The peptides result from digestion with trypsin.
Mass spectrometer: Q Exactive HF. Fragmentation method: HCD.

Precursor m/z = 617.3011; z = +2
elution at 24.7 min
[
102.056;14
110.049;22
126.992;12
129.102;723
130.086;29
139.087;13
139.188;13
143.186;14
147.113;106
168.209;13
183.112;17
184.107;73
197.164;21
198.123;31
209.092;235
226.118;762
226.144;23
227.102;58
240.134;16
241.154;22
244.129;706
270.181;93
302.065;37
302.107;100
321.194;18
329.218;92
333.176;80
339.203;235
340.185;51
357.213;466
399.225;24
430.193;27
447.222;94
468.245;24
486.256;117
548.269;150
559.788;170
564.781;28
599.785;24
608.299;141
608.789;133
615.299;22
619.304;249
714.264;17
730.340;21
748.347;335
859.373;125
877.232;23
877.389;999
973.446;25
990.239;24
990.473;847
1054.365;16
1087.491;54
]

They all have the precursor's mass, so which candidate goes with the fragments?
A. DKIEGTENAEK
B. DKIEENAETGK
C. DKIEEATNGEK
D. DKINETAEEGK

Result: C, DKIEEATNGEK. Matched b and y ion counts: 9 for A, 11 for B, 14 for C and 8 for D.

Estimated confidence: 99%
Ion assignments:
ion	m/z
E immonium	102.056
y(1)-H2O	129.102
y(1)-NH3	130.086
y(1)	147.113
b(2)-H2O	226.118
b(2)-NH3	227.102
b(2)	244.129
a(3)	329.218
y(3)	333.176
b(3)-H2O	339.203
b(3)-NH3	340.185
b(3)	357.213
y(4)-NH3	430.193
y(4)	447.222
b(4)-H2O	468.245
b(4)	486.256
y(5)	548.269
y(10)^2	559.788
parent-H2O^2	608.299
parent-NH3^2	608.789
b(5)	615.299
y(6)	619.304
y(7)-H2O	730.340
y(7)	748.347
y(8)-H2O	859.373
y(8)	877.389
y(9)-NH3	973.446
y(9)	990.473
b(10)	1087.491